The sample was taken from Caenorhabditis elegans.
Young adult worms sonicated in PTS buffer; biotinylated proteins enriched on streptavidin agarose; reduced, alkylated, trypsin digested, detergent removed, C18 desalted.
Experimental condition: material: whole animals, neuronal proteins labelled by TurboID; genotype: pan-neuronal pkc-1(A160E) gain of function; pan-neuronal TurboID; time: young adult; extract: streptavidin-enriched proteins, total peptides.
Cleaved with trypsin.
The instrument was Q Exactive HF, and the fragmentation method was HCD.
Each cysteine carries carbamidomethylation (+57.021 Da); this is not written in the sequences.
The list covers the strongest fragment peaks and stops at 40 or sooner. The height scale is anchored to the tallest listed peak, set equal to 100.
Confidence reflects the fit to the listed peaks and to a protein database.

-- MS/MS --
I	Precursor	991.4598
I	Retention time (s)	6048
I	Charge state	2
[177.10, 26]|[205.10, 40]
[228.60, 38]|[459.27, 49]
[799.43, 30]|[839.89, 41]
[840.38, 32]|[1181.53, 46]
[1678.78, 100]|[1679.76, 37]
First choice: GFVPTGNGAFDSNCVGNIR (confidence 60%)
What each peak is: 1678.78 is y16, 459.27 is y4, 1181.53 is y10, 839.89 is y16++, 205.10 is b2, 177.10 is a2